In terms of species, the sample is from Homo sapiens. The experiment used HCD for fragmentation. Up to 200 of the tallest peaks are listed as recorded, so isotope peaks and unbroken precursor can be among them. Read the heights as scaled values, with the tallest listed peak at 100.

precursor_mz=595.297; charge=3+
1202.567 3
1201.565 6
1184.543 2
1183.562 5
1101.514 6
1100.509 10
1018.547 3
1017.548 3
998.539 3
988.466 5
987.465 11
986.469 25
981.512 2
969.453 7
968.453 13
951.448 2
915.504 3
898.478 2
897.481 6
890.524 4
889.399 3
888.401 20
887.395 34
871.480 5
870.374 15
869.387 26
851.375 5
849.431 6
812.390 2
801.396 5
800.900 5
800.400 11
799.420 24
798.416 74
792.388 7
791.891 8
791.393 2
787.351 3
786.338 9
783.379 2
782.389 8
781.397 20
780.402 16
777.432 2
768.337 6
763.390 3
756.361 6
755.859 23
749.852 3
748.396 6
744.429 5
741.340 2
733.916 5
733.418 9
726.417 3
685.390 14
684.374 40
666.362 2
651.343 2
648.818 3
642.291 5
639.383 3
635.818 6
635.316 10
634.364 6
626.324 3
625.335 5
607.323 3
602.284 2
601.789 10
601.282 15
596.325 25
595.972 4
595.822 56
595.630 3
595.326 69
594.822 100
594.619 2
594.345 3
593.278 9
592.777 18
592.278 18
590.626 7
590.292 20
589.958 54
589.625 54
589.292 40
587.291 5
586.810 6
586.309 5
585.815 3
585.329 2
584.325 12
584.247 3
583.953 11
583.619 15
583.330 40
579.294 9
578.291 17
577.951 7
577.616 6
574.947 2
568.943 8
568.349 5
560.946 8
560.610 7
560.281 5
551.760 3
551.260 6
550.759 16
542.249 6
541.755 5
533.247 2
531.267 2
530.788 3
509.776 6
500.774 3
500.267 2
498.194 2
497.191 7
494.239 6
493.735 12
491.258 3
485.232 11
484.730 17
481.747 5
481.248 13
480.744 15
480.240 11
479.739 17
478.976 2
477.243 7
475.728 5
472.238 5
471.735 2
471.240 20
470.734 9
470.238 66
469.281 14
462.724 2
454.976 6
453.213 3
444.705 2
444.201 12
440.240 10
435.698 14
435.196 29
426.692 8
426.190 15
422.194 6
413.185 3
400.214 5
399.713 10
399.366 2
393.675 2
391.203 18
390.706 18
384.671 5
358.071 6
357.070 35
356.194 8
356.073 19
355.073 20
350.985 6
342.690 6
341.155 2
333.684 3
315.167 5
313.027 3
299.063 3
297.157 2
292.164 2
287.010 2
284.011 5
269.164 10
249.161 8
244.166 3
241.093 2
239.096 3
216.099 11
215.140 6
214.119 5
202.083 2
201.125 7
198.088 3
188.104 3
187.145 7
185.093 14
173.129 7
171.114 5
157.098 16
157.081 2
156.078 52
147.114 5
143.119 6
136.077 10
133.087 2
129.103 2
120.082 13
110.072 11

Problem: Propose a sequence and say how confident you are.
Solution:
#1 SPFN[Deamidated]HTTTVNTINSIH [0.99]

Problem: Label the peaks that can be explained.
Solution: 798.416 = y7, 470.238 = y4, 589.958 = precursor-17^3+i, 589.625 = precursor-17^3, 156.078 = y1, 583.330 = y5, 684.374 = y6, 589.292 = precursor-18^3, 887.395 = b8, 435.196 = b8-18^2, 869.387 = b8-18, 986.469 = b9, 799.420 = y7+i, 590.292 = precursor-17^3+2i, 781.397 = y7-17, 471.240 = y4+i, 888.401 = b8+i, 592.777 = b11-17^2, 592.278 = b11-18^2, 391.203 = y7-17^2, 390.706 = y7-18^2, 484.730 = b9-18^2, 780.402 = y7-18, 157.098 = a2, 550.759 = b10^2, 601.282 = b11^2, 870.374 = b8-17, 185.093 = b2, 435.698 = b8-18^2+i, 968.453 = b9-18, 120.082 = F immonium, 493.735 = b9^2, 444.201 = b8^2, 110.072 = H immonium, 485.232 = b9-18^2+i, 800.400 = y14^2, 216.099 = NT internal, 987.465 = b9+i, 1100.509 = b10, 601.789 = b11^2+i, 399.713 = y7^2, 269.164 = y2, 440.240 = y8-18^2, 593.278 = b11-17^2+i, 786.338 = b7, 356.194 = y3, 791.891 = y14-17^2, 590.626 = precursor-17^3+3i, 173.129 = TV-28 internal, 187.145 = TI-28 internal, 201.125 = TV internal, 969.453 = b9-18+i, 792.388 = y14-17^2+i, 1101.514 = b10+i, 494.239 = b9^2+i, 1201.565 = b11, 897.481 = y8, 768.337 = b7-18, 342.690 = y6^2, 551.260 = b10^2+i, 215.140 = TI internal, 542.249 = b10-17^2, 988.466 = b9+2i, 315.167 = TVN internal, 384.671 = b7-18^2, 801.396 = y14^2+2i, 800.900 = y14^2+i, 1183.562 = b11-18, 214.119 = VN internal, 400.214 = y7^2+i, 541.755 = b10-18^2, 1202.567 = b11+i, 198.088 = NT-18 internal, 749.852 = b14-17^2, 889.399 = b8+2i, 491.258 = y9-17^2, 648.818 = b12-18^2, 998.539 = y9, 333.684 = y6-18^2, 551.760 = b10^2+2i, 453.213 = y4-17, 584.247 = b5, 188.104 = NT-28 internal, 297.157 = TVN-18 internal, 981.512 = y9-17, 393.675 = b7^2, 444.705 = b8^2+i, 157.081 = y1+i, 666.362 = y6-18, 898.478 = y8+i, 1184.543 = b11-17, 202.083 = NS internal, 791.393 = y14-18^2, 292.164 = y5^2

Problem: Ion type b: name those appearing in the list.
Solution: b2, b5, b7, b8, b9, b10 and b11.

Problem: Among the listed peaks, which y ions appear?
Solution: y1, y2, y3, y4, y5, y6, y7, y8, y9 and y14.

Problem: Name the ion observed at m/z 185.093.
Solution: m/z 185.093, ion b2, the first 2 residues (SP), charge 1+.